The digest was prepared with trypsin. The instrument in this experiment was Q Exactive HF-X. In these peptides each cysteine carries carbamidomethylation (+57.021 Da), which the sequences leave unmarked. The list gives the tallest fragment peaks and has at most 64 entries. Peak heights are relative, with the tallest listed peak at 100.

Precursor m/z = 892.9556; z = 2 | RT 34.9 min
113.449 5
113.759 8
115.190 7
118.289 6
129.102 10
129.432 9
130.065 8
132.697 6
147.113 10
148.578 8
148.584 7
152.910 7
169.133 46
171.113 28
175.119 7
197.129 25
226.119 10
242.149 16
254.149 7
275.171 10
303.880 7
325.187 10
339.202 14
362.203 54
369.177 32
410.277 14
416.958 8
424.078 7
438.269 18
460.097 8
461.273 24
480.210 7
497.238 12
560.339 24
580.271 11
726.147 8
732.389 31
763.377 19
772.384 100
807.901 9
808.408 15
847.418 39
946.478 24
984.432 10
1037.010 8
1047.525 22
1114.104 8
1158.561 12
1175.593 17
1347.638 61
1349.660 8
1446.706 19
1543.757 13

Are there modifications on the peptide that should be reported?
No reportable modification.

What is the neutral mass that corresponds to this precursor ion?
Using (m/z − 1.00728) × 2, the mass is 1783.897 Da.

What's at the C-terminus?
Lysine [K].

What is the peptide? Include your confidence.
LGAPVGDQTVDGDVVSQK 99%

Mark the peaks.
772.38 y15(2+), 1347.64 y13, 362.20 y3, 169.13 int PV-CO, 847.42 y8, 369.18 int PVGD, 732.39 y7, 171.11 b2, 197.13 int PV, 560.34 y5, 461.27 y4, 946.48 y9, 1047.53 y10, 1446.71 y14, 763.38 y15-H2O(2+), 438.27 b5, 1175.59 y11, 242.15 b3, 808.41 y16(2+) 13C, 339.20 b4, 410.28 a5, 1543.76 y15, 1158.56 y11-NH3, 497.24 int PVGDQ, 147.11 y1, 226.12 int GAP, 275.17 y2, 325.19 int GAPV, 129.10 y1-H2O, 807.90 y16(2+), 254.15 int PVG